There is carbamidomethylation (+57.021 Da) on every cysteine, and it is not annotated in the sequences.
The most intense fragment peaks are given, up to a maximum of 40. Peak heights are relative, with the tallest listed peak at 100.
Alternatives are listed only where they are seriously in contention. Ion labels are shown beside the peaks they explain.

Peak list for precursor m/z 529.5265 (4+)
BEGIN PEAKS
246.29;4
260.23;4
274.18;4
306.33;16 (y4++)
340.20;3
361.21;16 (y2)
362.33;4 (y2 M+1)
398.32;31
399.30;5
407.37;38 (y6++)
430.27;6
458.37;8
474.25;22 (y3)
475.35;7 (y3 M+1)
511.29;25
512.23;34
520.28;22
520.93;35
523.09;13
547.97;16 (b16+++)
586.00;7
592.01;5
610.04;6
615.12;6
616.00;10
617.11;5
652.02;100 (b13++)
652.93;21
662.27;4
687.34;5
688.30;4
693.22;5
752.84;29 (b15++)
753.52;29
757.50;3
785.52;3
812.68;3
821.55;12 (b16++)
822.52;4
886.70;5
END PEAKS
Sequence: [Formyl]-GSVAARPIRGPPDSDHIWR
Probability: 0.20
Other possibilities: GS[Formyl]VAARPIRGPPDSDHIWR - 0.15

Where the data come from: The sample derives from Arabidopsis thaliana. The digesting enzyme was trypsin. The spectra were recorded on LTQ Orbitrap Velos. Fragments were measured at unit resolution, so match them within 0.5 m/z.